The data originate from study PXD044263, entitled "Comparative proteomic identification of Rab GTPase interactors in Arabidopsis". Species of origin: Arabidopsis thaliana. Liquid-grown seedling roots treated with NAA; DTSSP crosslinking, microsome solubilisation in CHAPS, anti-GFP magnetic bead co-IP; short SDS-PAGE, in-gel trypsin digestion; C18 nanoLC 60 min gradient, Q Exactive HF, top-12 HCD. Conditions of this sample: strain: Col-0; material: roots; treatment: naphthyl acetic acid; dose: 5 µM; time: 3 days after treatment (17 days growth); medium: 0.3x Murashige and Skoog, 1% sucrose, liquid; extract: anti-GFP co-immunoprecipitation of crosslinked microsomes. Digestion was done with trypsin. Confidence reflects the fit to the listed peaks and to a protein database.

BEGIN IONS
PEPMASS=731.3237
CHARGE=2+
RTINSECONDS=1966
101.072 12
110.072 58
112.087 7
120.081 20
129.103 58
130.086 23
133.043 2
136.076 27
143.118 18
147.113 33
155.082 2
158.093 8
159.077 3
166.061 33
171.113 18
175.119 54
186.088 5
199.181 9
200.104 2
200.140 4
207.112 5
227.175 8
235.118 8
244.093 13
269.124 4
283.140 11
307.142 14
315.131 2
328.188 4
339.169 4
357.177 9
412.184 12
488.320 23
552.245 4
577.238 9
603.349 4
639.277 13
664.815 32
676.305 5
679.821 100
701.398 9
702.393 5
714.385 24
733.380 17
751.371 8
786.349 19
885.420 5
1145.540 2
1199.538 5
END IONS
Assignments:
- y1+ +K, 147.113
- y2+ +C[+57.0215], 307.142
- y5+ +GST, 552.245
- y6+ +S, 639.277
- y7+ +F, 786.349
- y8+ +V, 885.420
- y11+ +GQE, 1199.538
- b1+ +[+27.9949]-H, 166.061
- b5+, 577.238
- b6+ +V, 676.305
- y1-H2O+, 129.103
- y1-NH3+, 130.086
- a2+, 235.118
- int. PGQ, 283.140
- int. GQE, 315.131
- int. QEV-H2O, 339.169
- int. QEV, 357.177
- int. PGQE, 412.184
- immonium Q, 101.072
- immonium H, 110.072
- immonium F, 120.081
- immonium C(cam), 133.043
Potential peptides:
1) [+27.9949]-HPGQEVFSGSTC[+57.0215]K | 90%
Modifications: formylation on the N-terminus and carbamidomethylation on C12
Molecular formula: C61H92N18O22S
Theoretical neutral mass: 1460.6354 Da
Intensity explained: 46%
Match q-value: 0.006
Neutral mass: 1460.633 Da